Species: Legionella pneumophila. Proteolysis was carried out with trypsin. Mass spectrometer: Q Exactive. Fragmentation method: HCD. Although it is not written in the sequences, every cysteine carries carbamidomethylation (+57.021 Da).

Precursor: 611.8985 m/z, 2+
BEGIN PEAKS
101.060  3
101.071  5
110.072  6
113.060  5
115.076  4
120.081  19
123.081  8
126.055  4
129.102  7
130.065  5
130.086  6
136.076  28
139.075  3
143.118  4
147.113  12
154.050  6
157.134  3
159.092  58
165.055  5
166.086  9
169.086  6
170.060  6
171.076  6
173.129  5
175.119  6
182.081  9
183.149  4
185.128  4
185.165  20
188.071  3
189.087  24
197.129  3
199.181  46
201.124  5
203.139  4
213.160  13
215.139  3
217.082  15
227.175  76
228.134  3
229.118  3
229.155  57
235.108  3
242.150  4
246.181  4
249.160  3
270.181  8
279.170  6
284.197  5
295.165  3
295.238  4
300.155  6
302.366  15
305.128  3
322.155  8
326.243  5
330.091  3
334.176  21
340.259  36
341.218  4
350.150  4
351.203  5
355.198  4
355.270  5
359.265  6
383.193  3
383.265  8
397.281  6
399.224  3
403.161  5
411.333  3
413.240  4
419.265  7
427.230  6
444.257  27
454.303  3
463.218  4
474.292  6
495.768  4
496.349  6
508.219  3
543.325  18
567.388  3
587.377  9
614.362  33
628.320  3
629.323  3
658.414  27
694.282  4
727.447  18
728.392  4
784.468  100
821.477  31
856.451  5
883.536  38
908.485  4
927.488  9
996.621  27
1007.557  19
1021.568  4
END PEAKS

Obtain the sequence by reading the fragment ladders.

A neutral mass of 1221.782 Da follows from the precursor at m/z 611.8985 with charge 2+.

Take water plus a proton (19.018) as the start and read the y series from the C-terminus:
y1 175.119: +156.101 = R
y? 444.257: +269.138 = a stretch of undetermined residues
y? 543.325: +99.068 = V
y? 614.362: +71.037 = A
y? 727.447: +113.085 = L/I
y? 784.468: +57.021 = G
y? 883.536: +99.068 = V
y? 996.621: +113.085 = L/I
Interval from the last y ion to the full peptide (MH+): 226.17 = a gap consistent with L/I + L/I

b series, read from the N-terminus, starting from a proton (1.007):
b2 227.175: +226.168 = a gap consistent with L/I + L/I
b3 340.259: +113.084 = L/I
b? 496.349: +156.090 = a gap, perhaps R, or G + V

Sequence with mass gaps: [226.168 Da]LVGLAV[269.138 Da]R. Leu and Ile weigh the same, so both are written L.

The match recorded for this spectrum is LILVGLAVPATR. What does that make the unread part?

Gap 226.168 -> LI (226.168)
Gap 269.138 -> PAT (269.138)
Calculated mass 1221.781 Da; observed 1221.782 Da.

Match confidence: very high, 99%
Peak labels: y8 784.468, b2 227.175, a2 199.181, y9 883.536, b3 340.259, y6 614.362, y4 444.257, y10 996.621, y5 543.325, y7 727.447, int(ILVG) 383.265, int(LVG) 270.181, y1 175.119, b5 496.349, y4-NH3 427.230, int(LAV) 284.197, int(ILV) 326.243, int(VGLA) 341.218, int(GLA) 242.150